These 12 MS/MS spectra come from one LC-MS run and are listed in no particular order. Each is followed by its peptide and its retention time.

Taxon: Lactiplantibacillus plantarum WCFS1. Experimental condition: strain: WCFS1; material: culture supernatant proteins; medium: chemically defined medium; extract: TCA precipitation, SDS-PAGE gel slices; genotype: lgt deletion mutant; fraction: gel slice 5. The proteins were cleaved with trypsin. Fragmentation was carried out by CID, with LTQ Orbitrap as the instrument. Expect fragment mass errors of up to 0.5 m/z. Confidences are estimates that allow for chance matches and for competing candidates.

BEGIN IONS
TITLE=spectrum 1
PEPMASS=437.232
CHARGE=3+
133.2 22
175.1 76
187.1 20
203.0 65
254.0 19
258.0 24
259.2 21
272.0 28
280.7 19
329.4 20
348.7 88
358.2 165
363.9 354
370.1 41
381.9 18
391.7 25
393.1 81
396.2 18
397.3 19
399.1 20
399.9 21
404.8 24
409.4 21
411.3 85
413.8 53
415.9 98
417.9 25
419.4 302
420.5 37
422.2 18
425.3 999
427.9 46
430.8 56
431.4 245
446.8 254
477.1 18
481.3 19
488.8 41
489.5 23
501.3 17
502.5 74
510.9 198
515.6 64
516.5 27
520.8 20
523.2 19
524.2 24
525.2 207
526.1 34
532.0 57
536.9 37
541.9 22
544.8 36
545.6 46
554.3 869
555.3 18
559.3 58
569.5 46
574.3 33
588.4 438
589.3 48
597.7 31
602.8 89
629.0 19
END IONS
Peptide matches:
#1 DSSQANFTKLAK, confident, 99%
Marked peaks:
411.3	y(7)^2
446.8	y(8)^2
510.9	y(9)^2
554.3	y(10)^2
203.0	b(2)
393.1	y(11)-H2O^3
175.1	a(2)
431.4	precursor-H2O^3
Elution time: 18.7 minutes

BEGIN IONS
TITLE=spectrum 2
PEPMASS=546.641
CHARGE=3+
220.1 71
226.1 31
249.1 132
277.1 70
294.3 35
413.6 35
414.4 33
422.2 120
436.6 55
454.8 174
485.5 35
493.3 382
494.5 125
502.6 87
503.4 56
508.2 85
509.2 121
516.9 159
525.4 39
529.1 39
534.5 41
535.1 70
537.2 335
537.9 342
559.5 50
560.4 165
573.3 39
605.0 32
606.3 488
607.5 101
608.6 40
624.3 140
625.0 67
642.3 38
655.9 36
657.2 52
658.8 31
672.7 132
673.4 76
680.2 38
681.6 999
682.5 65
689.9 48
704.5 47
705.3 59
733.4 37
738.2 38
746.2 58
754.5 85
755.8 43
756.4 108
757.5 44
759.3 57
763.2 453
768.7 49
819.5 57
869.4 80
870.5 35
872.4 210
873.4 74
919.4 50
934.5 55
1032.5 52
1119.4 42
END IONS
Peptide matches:
#1 IYNKGKDNVLAGAFK, confident, 99%
Marked peaks:
294.3	y(2)
422.2	y(4)
493.3	y(5)
606.3	y(6)
705.3	y(7)
934.5	y(9)
560.4	y(11)^2
624.3	y(12)^2
681.6	y(13)^2
454.8	y(13)^3
763.2	y(14)^2
509.2	y(14)^3
704.5	b(6)
1032.5	b(9)
516.9	b(9)^2
249.1	a(2)
508.2	b(9)-H2O^2 or b(9)-NH3^2
672.7	b(13)^2 or y(13)-H2O^2
494.5	y(5) M+1
607.5	y(6) M+1
Elution time: 22.1 minutes

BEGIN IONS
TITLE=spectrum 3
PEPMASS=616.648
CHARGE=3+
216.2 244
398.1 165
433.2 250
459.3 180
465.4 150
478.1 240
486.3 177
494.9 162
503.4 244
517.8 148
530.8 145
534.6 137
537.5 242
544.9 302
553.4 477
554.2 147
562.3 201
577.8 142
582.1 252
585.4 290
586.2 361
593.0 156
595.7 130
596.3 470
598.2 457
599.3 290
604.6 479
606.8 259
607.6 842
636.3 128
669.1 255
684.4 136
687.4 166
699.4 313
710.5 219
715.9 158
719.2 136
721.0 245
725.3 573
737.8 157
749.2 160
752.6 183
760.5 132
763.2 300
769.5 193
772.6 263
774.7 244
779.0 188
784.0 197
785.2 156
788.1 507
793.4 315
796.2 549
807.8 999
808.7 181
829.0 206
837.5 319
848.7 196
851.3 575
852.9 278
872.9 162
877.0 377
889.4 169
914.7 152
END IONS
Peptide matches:
#1 SSVAKAMLTYAEYQASK, confident, 99%
Marked peaks:
433.2	y(4)
596.3	y(5)
725.3	y(6)
796.2	y(7)
530.8	y(9)^2
752.6	y(13)^2
788.1	y(14)^2
837.5	y(15)^2
889.4	b(9)
562.3	b(11)^2
772.6	b(14)^2
807.8	b(15)^2
851.3	b(16)^2
553.4	b(11)-H2O^2
Elution time: 35.0 minutes

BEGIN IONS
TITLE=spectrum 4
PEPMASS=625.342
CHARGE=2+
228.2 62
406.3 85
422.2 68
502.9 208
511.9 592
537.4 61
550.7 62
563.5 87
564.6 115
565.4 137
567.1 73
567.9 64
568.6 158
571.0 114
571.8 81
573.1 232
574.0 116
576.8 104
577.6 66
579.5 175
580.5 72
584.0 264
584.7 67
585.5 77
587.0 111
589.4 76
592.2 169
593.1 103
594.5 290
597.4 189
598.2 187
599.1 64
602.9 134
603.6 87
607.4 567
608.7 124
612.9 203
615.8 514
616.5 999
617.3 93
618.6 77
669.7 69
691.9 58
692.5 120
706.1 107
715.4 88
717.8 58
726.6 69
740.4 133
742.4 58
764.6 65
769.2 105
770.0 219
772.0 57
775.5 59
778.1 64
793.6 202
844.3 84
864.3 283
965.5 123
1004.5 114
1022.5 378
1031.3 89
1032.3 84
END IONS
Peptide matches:
#1 NLGTATASKTTGK, confident, 99%
Marked peaks:
406.3	y(4)
692.5	y(7)
793.6	y(8)
864.3	y(9)
965.5	y(10)
1022.5	y(11)
511.9	y(11)^2
568.6	y(12)^2
228.2	b(2)
844.3	b(9)
775.5	y(8)-H2O
1004.5	y(11)-H2O
616.5	precursor-H2O^2
Elution time: 8.6 minutes

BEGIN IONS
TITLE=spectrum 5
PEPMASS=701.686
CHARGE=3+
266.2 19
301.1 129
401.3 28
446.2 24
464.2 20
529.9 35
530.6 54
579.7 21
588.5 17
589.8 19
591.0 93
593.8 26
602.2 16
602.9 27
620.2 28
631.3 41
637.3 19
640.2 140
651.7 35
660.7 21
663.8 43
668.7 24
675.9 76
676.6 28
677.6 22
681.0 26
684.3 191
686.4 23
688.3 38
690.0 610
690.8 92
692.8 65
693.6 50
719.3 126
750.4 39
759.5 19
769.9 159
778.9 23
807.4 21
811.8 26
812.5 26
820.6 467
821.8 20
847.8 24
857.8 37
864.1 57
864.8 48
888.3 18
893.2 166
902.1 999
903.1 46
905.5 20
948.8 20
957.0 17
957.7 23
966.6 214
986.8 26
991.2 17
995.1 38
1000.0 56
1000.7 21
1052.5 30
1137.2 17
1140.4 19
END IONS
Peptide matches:
#1 NGEYTTSAVKTSNGYEIIR, confident, 99%
Marked peaks:
401.3	y(3)
530.6	y(4)
750.4	y(6)
1052.5	y(9)
591.0	y(10)^2
640.2	y(11)^2
675.9	y(12)^2
719.3	y(13)^2
769.9	y(14)^2
820.6	y(15)^2
902.1	y(16)^2
966.6	y(17)^2
995.1	y(18)^2
301.1	b(3)
893.2	y(16)-H2O^2
446.2	b(4)-H2O
807.4	b(8)-NH3
905.5	b(9)-H2O
Elution time: 23.4 minutes

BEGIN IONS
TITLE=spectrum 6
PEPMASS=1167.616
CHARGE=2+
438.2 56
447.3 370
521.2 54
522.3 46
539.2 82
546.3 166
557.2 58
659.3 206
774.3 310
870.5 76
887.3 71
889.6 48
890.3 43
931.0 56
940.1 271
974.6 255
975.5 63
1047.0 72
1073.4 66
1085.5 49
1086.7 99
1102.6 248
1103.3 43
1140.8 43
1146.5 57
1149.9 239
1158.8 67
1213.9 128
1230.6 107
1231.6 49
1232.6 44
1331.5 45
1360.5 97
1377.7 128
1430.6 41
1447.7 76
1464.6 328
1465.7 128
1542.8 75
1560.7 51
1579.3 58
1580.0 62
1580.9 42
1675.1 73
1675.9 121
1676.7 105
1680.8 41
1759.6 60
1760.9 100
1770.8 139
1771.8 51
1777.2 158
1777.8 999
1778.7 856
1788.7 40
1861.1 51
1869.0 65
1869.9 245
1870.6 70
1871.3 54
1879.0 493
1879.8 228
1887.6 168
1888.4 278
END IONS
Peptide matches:
#1 LGATITPTDSFQQSIDLVSQGR, confident, 99%
Marked peaks:
447.3	y(4)
546.3	y(5)
659.3	y(6)
774.3	y(7)
887.3	y(8)
974.6	y(9)
1102.6	y(10)
1230.6	y(11)
1377.7	y(12)
1464.6	y(13)
1680.8	y(15)
1777.8	y(16)
889.6	y(16)^2
1879.0	y(17)
940.1	y(17)^2
1047.0	y(19)^2
557.2	b(6)
1360.5	b(13)
1560.7	b(15)
1675.9	b(16)
1085.5	y(10)-NH3
931.0	y(17)-H2O^2
438.2	b(5)-H2O
539.2	b(6)-H2O
1086.7	b(11)-H2O
1430.6	b(14)-NH3
1542.8	b(15)-H2O
1770.8	b(17)-H2O
1869.9	b(18)-H2O
1760.9	y(16)-NH3 or a(17)
1158.8	precursor-H2O^2
975.5	y(9) M+1
1231.6	y(11) M+1
1465.7	y(13) M+1
1676.7	b(16) M+1
1778.7	y(16) M+1
1879.8	y(17) M+1
Elution time: 40.8 minutes

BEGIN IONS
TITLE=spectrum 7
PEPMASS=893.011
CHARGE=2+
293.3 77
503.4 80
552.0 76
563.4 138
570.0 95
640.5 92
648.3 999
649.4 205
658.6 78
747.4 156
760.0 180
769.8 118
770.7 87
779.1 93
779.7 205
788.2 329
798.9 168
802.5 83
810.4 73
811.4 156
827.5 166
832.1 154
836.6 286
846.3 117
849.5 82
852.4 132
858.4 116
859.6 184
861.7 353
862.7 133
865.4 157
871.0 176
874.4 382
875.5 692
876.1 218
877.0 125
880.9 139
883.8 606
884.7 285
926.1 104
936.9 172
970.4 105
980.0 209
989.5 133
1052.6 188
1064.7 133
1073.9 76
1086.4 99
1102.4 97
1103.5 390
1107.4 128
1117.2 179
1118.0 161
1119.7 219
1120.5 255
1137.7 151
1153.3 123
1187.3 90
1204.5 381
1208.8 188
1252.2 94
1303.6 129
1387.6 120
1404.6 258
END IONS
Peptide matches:
#1 LPGLTVTNQNVPFKTR, confident, 99%
Marked peaks:
648.3	y(5)
747.4	y(6)
989.5	y(8)
1103.5	y(9)
552.0	y(9)^2
1204.5	y(10)
1303.6	y(11)
1404.6	y(12)
788.2	y(14)^2
836.6	y(15)^2
1086.4	y(9)-NH3
1387.6	y(12)-NH3
563.4	b(6)-H2O
1120.5	b(11)-NH3
883.8	precursor-H2O^2
649.4	y(5) M+1
Elution time: 29.6 minutes

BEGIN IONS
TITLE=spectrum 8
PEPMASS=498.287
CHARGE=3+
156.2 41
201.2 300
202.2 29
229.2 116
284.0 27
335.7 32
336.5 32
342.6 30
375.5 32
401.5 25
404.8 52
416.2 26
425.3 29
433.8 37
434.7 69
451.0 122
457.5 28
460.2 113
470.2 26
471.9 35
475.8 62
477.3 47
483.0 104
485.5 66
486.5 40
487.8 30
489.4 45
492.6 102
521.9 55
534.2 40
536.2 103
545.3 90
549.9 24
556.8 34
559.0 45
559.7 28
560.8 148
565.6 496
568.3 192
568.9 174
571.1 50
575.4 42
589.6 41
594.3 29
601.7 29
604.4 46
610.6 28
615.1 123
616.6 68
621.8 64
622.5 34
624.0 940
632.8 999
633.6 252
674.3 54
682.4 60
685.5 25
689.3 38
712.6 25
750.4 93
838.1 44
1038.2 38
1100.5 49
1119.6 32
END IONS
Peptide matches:
#1 DIEGKTVQFKISK, confident, 99%
Marked peaks:
622.5	y(5)
750.4	y(6)
568.3	y(10)^2
632.8	y(11)^2
460.2	y(12)^3
229.2	b(2)
457.5	y(4)-H2O
604.4	y(5)-H2O
624.0	y(11)-H2O^2
201.2	a(2)
492.6	precursor-H2O^3
Elution time: 22.1 minutes

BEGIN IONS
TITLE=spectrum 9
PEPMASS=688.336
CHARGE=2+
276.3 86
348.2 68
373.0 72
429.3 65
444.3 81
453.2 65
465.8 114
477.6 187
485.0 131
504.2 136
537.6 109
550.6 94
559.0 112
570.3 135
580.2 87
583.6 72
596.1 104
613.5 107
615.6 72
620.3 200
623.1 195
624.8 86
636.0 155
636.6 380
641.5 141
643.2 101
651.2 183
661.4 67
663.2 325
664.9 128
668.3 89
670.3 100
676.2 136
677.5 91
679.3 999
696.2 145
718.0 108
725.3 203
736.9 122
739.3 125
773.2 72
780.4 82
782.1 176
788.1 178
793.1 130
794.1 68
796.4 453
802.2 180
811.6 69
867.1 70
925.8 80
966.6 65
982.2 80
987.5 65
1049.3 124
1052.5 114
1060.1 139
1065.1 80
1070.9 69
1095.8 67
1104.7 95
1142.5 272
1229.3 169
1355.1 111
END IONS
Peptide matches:
#1 AMLTYAEYQASK, confident, 99%
Marked peaks:
596.1	y(5)
725.3	y(6)
796.4	y(7)
580.2	b(5)
651.2	b(6)
780.4	b(7)
1142.5	b(10)
1229.3	b(11)
679.3	precursor-H2O^2
Elution time: 24.9 minutes

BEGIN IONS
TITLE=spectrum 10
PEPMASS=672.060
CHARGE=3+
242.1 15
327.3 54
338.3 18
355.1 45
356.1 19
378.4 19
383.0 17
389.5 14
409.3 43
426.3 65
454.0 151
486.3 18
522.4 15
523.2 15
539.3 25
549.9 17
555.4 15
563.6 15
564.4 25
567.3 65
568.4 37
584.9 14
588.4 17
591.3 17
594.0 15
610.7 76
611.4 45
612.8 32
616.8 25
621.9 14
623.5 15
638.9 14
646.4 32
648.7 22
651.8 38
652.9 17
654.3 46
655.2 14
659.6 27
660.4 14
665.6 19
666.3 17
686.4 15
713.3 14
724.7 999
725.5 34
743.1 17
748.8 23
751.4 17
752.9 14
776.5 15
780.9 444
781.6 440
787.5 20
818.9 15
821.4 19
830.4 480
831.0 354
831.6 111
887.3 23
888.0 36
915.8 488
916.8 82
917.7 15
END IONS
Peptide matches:
#1 ALGLVIPELNGKLQGHAQR, confident, 99%
Marked peaks:
611.4	y(11)^2
724.7	y(13)^2
780.9	y(14)^2
830.4	y(15)^2
887.3	y(16)^2
915.8	y(17)^2
355.1	b(4)
567.3	b(6)
646.4	b(7)-H2O
426.3	a(5)
454.0	b(9)^2 or b(5)
Elution time: 34.0 minutes

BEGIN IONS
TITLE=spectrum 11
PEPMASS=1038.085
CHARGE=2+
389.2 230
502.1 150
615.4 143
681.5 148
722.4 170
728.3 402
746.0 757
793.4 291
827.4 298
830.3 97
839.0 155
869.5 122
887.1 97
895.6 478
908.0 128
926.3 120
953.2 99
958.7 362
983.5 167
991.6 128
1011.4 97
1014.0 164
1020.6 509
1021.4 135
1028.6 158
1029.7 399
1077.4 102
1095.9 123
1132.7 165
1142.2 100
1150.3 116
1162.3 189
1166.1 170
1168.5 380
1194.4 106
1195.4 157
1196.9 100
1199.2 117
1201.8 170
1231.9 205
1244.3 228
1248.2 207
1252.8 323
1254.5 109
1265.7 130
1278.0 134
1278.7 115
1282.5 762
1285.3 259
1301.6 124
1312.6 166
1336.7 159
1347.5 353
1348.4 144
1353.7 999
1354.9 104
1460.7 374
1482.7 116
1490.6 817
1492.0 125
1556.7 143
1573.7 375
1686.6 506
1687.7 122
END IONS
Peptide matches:
#1 VADLWHANNQVVLLLGGQK, confident, 99%
Marked peaks:
389.2	y(4)
502.1	y(5)
615.4	y(6)
728.3	y(7)
827.4	y(8)
926.3	y(9)
1168.5	y(11)
1282.5	y(12)
1353.7	y(13)
1490.6	y(14)
746.0	y(14)^2
839.0	y(15)^2
895.6	y(16)^2
722.4	b(6)
793.4	b(7)
1248.2	b(11)
1347.5	b(12)
1460.7	b(13)
1573.7	b(14)
1686.6	b(15)
1556.7	b(14)-NH3
1029.7	precursor-NH3^2
1348.4	b(12) M+1
1354.9	y(13) M+1
1687.7	b(15) M+1
Elution time: 42.5 minutes

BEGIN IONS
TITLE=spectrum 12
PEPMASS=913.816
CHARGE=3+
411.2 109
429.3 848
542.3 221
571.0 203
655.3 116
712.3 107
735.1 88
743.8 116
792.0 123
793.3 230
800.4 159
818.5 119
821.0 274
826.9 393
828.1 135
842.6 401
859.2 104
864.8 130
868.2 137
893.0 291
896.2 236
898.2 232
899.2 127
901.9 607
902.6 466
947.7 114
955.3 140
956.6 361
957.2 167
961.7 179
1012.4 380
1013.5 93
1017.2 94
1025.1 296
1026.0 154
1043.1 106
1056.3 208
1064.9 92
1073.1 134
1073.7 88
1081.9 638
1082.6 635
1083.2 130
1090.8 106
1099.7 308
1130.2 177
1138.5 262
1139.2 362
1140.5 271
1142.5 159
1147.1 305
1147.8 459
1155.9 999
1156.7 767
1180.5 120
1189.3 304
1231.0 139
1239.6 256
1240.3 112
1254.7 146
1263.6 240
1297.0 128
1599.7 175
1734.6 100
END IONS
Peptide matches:
#1 FNTTINHVETTNNIKGHYILPGQK, confident, 99%
Marked peaks:
429.3	y(4)
542.3	y(5)
655.3	y(6)
818.5	y(7)
955.3	y(8)
1012.4	y(9)
1140.5	y(10)
792.0	y(14)^2
842.6	y(15)^2
956.6	y(17)^2
1025.1	y(18)^2
1081.9	y(19)^2
1138.5	y(20)^2
1189.3	y(21)^2
793.3	y(21)^3
1239.6	y(22)^2
826.9	y(22)^3
1056.3	b(9)
743.8	b(13)^2
1599.7	b(14)
893.0	b(16)^2
961.7	b(17)^2
1043.1	b(18)^2
1099.7	b(19)^2
1155.9	b(20)^2
411.2	y(4)-H2O
1073.1	y(19)-H2O^2
1147.1	b(20)-H2O^2
800.4	b(14)^2 or y(7)-H2O
864.8	b(15)^2 or y(23)^3
1297.0	b(23)^2 or y(23)^2
1013.5	y(9) M+1
Elution time: 24.3 minutes